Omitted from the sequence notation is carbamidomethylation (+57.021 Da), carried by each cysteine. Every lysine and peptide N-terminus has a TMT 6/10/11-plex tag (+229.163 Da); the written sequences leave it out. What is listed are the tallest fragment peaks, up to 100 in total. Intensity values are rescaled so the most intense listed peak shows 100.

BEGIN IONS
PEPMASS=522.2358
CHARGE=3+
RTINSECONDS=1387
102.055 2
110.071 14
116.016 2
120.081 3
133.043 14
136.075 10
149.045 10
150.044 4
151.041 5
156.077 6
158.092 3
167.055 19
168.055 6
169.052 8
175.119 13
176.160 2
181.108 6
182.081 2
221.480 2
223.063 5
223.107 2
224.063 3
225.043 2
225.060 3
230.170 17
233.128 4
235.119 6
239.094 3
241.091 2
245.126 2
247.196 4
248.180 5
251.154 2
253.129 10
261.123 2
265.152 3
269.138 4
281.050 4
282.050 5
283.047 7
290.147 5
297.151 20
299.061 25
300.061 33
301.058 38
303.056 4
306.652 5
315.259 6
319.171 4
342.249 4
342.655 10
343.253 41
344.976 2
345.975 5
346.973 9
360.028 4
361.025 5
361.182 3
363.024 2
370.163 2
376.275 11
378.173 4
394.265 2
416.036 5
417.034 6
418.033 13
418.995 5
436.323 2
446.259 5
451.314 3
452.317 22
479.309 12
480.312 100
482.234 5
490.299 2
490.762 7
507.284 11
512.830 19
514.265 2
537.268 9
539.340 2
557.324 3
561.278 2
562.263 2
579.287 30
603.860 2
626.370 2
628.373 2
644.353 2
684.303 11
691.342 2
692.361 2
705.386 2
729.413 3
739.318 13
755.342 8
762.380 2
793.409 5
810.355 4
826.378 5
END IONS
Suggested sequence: FCM(+15.99)AACPYGSR
Posterior probability: 99%
Modified residues: oxidation on M3
Error: +1.3 ppm
Backbone bonds with an ion: 8 of 10
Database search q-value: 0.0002
Neutral mass: 1563.686 Da
Order taken from the database: F1-C2, G9-S10
What each peak is:
mz,ion
175.119,y_1
319.171,y_3
482.234,y_4
579.287,y_5
290.147,y_5^2
739.318,y_6
370.163,y_6^2
810.355,y_7
537.268,b_2
684.303,b_3
755.342,b_4
826.378,b_5
158.092,y_1-17
245.126,y_2-17
561.278,y_5-18
562.263,y_5-17
691.342,b_4-64
762.380,b_5-64
120.081,imm F
133.043,imm C(cam)
136.075,imm Y
230.170,tag ion

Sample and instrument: Sample species: Oceanidesulfovibrio marinus. Recorded for this sample: run type: fraction series; strain: CS1; material: cells. Proteolytic enzyme: trypsin. Spectra from Q Exactive Plus, fragmentation method HCD.